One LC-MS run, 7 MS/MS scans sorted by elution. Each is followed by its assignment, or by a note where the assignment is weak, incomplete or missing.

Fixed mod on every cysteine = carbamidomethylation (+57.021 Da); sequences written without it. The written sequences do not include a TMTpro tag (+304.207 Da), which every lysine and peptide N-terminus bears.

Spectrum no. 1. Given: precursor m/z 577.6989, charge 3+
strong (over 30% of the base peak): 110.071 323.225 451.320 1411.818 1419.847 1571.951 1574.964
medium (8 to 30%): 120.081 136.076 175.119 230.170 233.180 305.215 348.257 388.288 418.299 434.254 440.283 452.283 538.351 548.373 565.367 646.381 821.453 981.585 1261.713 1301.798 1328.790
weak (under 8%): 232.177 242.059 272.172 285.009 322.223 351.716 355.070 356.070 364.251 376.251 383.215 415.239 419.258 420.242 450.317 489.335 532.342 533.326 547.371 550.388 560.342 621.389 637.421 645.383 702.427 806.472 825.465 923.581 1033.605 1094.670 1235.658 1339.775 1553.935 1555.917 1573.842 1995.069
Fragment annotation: 451.320 = y1, 538.351 = y2, 637.421 = y3, 434.254 = b1, 981.585 = b3, 1094.670 = b4, 305.215 = whole tag
Call: EKDIVSK, 0.90

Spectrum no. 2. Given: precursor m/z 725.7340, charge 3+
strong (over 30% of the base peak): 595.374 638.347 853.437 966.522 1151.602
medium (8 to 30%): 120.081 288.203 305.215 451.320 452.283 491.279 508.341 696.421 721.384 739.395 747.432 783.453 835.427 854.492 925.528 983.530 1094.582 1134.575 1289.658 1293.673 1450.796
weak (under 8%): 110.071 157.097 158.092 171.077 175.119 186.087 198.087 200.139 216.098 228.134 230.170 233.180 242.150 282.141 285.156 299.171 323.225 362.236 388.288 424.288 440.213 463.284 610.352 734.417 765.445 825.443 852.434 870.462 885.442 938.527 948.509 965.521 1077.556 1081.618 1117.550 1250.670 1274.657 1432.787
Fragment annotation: 451.320 = y1, 508.341 = y2, 595.374 = y3, 696.421 = y4, 783.453 = y5, 854.492 = y6, 925.528 = y7, 1081.618 = y9, 362.236 = b1, 491.279 = b2, 638.347 = b3, 739.395 = b4, 853.437 = b5, 966.522 = b6, 1094.582 = b7, 1151.602 = b8, 1250.670 = b9, 765.445 = y5-H2O, 721.384 = b4-H2O, 835.427 = b5-H2O, 948.509 = b6-H2O, 1077.556 = b7-NH3, 1134.575 = b8-NH3, 463.284 = a2, 610.352 = a3, 825.443 = a5, 938.527 = a6, 157.097 = GV internal, 158.092 = QG-CO internal, 186.087 = QG internal, 198.087 = TN-H2O internal, 200.139 = NL-CO internal, 216.098 = TN internal, 228.134 = NL internal, 242.150 = LQ internal, 285.156 = QGV internal, 299.171 = LQG internal, 120.081 = imm. F, 305.215 = whole tag
Call: GEFTNLQGVAASTSGK, 0.99

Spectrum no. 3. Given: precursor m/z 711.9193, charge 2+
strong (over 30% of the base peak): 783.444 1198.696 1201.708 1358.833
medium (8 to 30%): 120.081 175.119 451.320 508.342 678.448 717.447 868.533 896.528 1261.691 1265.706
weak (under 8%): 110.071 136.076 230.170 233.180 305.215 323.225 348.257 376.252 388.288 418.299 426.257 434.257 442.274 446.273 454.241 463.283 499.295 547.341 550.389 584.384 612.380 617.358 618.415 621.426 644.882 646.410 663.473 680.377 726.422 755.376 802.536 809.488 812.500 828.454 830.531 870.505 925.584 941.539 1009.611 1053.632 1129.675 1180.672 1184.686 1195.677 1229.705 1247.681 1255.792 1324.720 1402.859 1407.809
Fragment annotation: 175.119 = y1, 446.273 = y4, 434.257 = b1, 547.341 = b2, 646.410 = b3, 717.447 = b4, 830.531 = b5, 812.500 = y8-CH4SO, 925.584 = y9-CH4SO, 618.415 = a3, 802.536 = a5, 305.215 = whole tag
Call: ELVALM[Oxidation]SAIR, 0.90
Likely co-fragmented peptide: ASPGPGGLSGGESLLVK/3 at m/z 712.08, with 451.320 = y1, 463.283 = b2, 550.389 = y2, 617.358 = b4, 663.473 = y3, 828.454 = b7, 941.539 = b8

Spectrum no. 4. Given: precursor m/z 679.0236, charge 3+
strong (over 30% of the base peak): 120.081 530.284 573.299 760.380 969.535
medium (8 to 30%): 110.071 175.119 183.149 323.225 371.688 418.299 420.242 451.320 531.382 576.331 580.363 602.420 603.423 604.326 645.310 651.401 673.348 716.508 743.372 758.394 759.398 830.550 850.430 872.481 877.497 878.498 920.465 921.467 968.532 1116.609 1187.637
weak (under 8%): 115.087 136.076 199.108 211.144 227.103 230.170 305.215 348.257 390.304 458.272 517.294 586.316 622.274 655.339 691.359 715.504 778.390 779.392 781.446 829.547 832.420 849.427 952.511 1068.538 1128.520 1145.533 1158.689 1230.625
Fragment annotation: 175.119 = y1, 530.284 = y4, 645.310 = y5, 758.394 = y6, 968.532 = y8, 420.242 = b1, 517.294 = b2, 604.326 = b3, 691.359 = b4, 778.390 = b5, 849.427 = b6, 920.465 = b7, 586.316 = b3-H2O, 760.380 = b5-H2O, 576.331 = a3, 673.348 = prec-NH3+++, 110.071 = imm. H, 120.081 = imm. F, 305.215 = whole tag
Call: DPSSSAAFPILDHFAR, 0.99
Likely co-fragmented peptide: IIAINVNDPEAEK/3 at m/z 678.73, with 451.320 = y1, 531.382 = b2, 580.363 = y2, 602.420 = b3, 651.401 = y3, 715.504 = b4, 829.547 = b5, 877.497 = y5

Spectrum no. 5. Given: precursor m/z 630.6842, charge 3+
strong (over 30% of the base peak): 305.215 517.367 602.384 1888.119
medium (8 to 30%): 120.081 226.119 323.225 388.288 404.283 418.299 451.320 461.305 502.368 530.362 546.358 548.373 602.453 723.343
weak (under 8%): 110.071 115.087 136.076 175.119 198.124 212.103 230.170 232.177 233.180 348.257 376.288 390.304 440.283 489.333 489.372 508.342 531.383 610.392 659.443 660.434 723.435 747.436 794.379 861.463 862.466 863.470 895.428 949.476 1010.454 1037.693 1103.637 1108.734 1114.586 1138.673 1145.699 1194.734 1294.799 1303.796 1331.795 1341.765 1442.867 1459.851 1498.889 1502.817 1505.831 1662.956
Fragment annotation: 451.320 = y1, 418.299 = b1, 531.383 = b2, 660.434 = b3, 390.304 = a1, 120.081 = imm. F, 305.215 = whole tag
Call: IIEM[Oxidation]MPEFQK, 0.50; else IIEMM[Oxidation]PEFQK, 0.40
The doubt is over which residue is modified.

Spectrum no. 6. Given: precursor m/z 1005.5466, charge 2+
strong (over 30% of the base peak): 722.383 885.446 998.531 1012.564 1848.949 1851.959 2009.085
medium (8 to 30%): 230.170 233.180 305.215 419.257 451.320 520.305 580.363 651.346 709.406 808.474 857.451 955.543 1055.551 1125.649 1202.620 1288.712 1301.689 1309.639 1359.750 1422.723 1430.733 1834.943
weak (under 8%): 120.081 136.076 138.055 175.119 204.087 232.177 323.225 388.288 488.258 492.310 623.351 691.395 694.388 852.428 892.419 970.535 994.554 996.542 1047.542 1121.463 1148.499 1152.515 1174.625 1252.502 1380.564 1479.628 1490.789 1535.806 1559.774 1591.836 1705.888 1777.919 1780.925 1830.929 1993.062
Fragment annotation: 451.320 = y1, 580.363 = y2, 709.406 = y3, 808.474 = y4, 955.543 = y5, 1012.564 = y6, 1125.649 = y7, 1288.712 = y8, 1359.750 = y9, 1490.789 = y10, 1591.836 = y11, 419.257 = b1, 520.305 = b2, 651.346 = b3, 722.383 = b4, 885.446 = b5, 998.531 = b6, 1055.551 = b7, 1202.620 = b8, 1301.689 = b9, 1430.733 = b10, 1559.774 = b11, 691.395 = y3-H2O, 994.554 = y6-H2O, 492.310 = a2, 623.351 = a3, 694.388 = a4, 857.451 = a5, 970.535 = a6, 1174.625 = a8, 996.542 = prec-H2O++, 120.081 = imm. F, 136.076 = imm. Y, 305.215 = whole tag
Call: NTMAYIGFVEEK, 0.99

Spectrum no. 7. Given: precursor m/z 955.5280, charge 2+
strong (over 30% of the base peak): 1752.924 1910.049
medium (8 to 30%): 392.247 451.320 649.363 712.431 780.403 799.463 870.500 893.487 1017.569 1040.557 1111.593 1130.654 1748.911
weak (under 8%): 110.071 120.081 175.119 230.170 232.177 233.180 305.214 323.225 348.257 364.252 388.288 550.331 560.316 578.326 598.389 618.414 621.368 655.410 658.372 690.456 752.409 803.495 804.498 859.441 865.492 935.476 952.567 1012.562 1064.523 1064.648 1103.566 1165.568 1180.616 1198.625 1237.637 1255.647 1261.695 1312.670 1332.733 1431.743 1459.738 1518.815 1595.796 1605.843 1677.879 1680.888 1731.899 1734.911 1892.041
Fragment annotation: 451.320 = y1, 598.389 = y2, 655.410 = y3, 712.431 = y4, 799.463 = y5, 870.500 = y6, 1017.569 = y7, 1130.654 = y8, 1261.695 = y9, 1332.733 = y10, 1518.815 = y11, 392.247 = b1, 578.326 = b2, 649.363 = b3, 780.403 = b4, 893.487 = b5, 1040.557 = b6, 1111.593 = b7, 1198.625 = b8, 1255.647 = b9, 1312.670 = b10, 1459.738 = b11, 560.316 = b2-H2O, 1180.616 = b8-H2O, 1237.637 = b9-H2O, 364.252 = a1, 550.331 = a2, 621.368 = a3, 752.409 = a4, 865.492 = a5, 1012.562 = a6, 1431.743 = a11, 1910.049 = prec, 120.081 = imm. F, 305.214 = whole tag
Call: SWAMLFASGGFK, 0.99

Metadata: The sample is from Rattus norvegicus. For digestion, trypsin was used. Recorded on Q Exactive HF.